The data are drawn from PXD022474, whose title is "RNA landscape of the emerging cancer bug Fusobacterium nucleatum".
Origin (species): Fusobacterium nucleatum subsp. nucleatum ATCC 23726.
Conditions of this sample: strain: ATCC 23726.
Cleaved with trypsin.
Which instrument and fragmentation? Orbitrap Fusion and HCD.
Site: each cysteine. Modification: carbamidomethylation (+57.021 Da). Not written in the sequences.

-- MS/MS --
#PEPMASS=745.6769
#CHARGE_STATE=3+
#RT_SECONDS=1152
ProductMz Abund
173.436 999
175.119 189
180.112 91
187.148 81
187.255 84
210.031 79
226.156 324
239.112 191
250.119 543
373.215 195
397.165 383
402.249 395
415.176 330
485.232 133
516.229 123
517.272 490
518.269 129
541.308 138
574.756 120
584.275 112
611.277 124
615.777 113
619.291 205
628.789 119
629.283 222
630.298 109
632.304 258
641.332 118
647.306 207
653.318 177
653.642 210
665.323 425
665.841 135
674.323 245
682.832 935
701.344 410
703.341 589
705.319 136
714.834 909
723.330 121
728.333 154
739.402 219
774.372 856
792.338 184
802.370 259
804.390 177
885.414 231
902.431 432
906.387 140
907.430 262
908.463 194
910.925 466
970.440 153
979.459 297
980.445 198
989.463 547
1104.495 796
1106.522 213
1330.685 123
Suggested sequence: NYHTLM[Dioxidation]NPKDSQAADDQVR
Probability: 0.90
PTMs: dioxidation on M6
Mass error: +3.0 ppm
Bond coverage: 14 of 18
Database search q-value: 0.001
Observed mass: 2234.009 Da
Residues whose order the peaks leave open: N1-Y2, L5-M6, P8-K9, Q17-V18
Matched peaks:
ion	m/z
y1	175.119
PK internal	226.156
a2	250.119
b3-H2O	397.165
y3	402.249
b3	415.176
b4	516.229
y4	517.272
y5	632.304
y12 2+	665.323
y6	703.341
y7	774.372
b6	792.338
b14 2+	802.370
y8-NH3	885.414
y8	902.431
b7	906.387
y16 2+	910.925
y17-H2O 2+	970.440
y17 2+	979.459
y9	989.463
y10	1104.495